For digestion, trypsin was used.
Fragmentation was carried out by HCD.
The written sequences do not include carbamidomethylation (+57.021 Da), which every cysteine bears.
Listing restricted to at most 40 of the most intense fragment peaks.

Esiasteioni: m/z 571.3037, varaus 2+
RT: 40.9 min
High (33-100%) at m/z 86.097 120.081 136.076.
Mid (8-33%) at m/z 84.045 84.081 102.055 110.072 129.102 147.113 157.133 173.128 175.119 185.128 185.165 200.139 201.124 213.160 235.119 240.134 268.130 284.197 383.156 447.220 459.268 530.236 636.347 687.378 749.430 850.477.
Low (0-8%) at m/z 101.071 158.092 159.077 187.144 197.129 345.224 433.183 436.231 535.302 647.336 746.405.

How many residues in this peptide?
10 residues.

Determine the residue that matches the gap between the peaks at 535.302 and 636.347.
The residue matching the gap of 101.045 is threonine (T), residue mass 101.048.

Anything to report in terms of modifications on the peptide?
No, none to report.

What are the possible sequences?
#1 AGYTLTVFNR [near certain, 99%]

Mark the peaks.
86.097 -> Imm-L/I, 101.071 -> a2, 120.081 -> Imm-F, 136.076 -> Imm-Y, 158.092 -> y1-NH3, 173.128 -> int. TV-CO, 175.119 -> y1, 201.124 -> int. TV, 436.231 -> y3, 535.302 -> y4, 636.347 -> y5, 749.430 -> y6, 850.477 -> y7
Probable co-eluting peptide: AIVIVTVNEGK [z=2] - 147.113 -> y1, 185.128 -> b2, 284.197 -> b3, 447.220 -> y4, 647.336 -> y6, 746.405 -> y7